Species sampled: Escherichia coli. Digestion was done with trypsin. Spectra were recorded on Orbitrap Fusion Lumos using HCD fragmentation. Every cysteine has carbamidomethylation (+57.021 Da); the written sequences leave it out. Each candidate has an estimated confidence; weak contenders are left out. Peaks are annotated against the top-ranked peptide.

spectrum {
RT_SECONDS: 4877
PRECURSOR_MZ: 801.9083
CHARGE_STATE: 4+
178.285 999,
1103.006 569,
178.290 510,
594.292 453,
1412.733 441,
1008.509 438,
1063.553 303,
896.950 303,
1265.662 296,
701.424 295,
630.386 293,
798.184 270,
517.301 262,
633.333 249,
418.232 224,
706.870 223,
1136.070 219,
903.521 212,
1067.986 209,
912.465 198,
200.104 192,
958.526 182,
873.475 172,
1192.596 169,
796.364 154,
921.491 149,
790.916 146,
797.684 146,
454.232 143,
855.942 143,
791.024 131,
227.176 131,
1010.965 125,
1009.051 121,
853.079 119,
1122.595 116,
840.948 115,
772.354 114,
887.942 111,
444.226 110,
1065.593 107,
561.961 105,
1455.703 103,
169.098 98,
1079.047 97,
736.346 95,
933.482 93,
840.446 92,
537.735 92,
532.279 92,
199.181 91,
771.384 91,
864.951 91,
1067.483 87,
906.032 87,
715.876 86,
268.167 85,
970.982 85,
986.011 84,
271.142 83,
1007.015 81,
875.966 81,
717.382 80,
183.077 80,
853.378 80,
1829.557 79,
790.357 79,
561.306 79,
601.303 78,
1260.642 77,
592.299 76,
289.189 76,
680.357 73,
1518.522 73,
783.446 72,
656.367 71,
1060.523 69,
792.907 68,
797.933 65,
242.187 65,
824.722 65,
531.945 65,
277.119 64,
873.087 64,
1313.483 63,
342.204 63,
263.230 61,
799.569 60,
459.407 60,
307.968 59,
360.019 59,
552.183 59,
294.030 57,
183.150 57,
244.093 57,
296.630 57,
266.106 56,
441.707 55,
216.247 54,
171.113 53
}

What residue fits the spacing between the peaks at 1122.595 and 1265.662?
For a gap of 143.067, the match is glutamate (E) with methylation, with residue mass 143.058.

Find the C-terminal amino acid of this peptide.
That is lysine (K).

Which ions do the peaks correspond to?
m/z 289.189: y3 +AAK
m/z 418.232: y4 +E
m/z 517.301: y5 +V
m/z 630.386: y6 +L
m/z 701.424: y7 +A
m/z 903.521: y9 +TT
m/z 1063.553: y10 +C
m/z 532.279: y10 2+
m/z 1192.596: y11 +E
m/z 896.950: y17 2+
m/z 912.465: b9
m/z 1122.595: b11 +PL
m/z 1265.662: b12 +E[+14.0157]
m/z 633.333: b12 2+
m/z 1412.733: b13 +F
m/z 706.870: b13 2+
m/z 790.916: b15 2+ +PA
m/z 840.446: b16 2+ +V
m/z 875.966: b17 2+ +A
m/z 933.482: b18 2+ +D
m/z 1007.015: b19 2+ +F
m/z 887.942: y17-H2O 2+
m/z 244.093: internal DGA
m/z 268.167: internal PAV
m/z 342.204: internal LVE
m/z 454.232: internal PAVAD
m/z 552.183: internal DFEC
m/z 601.303: internal PAVADF
m/z 840.948: b16 2+ iso1

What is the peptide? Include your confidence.
LDGASLHFAPLE[+14.0157]FPAVADFECTTALVEAAK
Certainty: strong

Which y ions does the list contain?
y3, y4, y5, y6, y7, y9, y10, y11 and y17.

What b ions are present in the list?
b9, b11, b12, b13, b15, b16, b17, b18 and b19.